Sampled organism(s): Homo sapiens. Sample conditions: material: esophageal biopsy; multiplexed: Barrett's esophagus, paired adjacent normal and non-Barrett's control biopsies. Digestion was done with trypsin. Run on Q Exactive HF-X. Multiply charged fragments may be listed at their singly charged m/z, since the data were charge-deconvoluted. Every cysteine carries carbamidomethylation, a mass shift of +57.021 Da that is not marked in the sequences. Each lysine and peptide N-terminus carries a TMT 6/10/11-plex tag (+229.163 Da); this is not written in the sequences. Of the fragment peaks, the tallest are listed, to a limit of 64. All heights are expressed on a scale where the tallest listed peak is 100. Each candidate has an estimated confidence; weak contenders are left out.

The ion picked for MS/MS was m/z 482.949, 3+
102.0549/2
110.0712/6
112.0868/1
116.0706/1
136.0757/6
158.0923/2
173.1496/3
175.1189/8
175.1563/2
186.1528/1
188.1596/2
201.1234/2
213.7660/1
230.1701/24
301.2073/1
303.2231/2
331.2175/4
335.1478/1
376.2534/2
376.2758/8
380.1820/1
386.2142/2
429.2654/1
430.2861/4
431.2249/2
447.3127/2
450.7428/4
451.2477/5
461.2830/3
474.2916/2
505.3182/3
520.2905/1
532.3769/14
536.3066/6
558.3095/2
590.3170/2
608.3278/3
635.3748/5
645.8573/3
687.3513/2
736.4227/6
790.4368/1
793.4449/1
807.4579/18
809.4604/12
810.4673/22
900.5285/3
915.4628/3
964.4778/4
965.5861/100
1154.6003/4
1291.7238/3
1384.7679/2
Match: AQEEIDKR [90%]
Modified residues: only the fixed ones | Calculated monoisotopic mass: 1445.8244 Da | Matched intensity: 19% | Backbone bonds with an ion: 6 of 7 | Precursor neutral mass: 1445.825 Da
Matched peaks: 102.0549 immonium E, 112.0868 immonium R-NH3, 158.0923 y1-NH3, 175.1189 y1, 230.1701 tag ion, 301.2073 b1, 429.2654 b2, 532.3769 y2, 558.3095 b3, 687.3513 b4, 915.4628 b6